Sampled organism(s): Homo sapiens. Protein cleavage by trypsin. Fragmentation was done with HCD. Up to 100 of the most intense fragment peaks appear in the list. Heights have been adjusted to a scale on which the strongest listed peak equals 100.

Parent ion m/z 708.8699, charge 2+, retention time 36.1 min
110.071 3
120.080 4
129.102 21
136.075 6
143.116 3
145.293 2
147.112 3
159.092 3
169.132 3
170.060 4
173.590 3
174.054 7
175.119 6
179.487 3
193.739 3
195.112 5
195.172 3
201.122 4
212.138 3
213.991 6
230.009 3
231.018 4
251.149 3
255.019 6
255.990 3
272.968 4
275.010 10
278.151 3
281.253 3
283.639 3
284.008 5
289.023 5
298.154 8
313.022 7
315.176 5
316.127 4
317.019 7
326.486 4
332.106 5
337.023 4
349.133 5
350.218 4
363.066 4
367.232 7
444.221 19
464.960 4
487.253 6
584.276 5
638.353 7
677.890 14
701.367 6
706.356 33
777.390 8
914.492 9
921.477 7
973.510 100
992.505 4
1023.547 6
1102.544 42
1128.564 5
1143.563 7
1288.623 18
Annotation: 175.119 (y1), 706.356 (y6), 777.390 (y7), 973.510 (y9), 487.253 (y9^2+), 1102.544 (y10), 1288.623 (y11), 315.176 (b2), 444.221 (b3), 298.154 (b2-NH3), 921.477 (b8-H2O), 316.127 (internal WQ[Deamidated]), 159.092 (Imm-W)
First choice: KWQ[Deamidated]PVAPMTTTR (very strong, 99%)
PTMs: deamidation on Q3; Theoretical neutral mass: 1415.7231 Da; Mass error: +1.5 ppm; Bond coverage: 6 of 11; Organism: Homo sapiens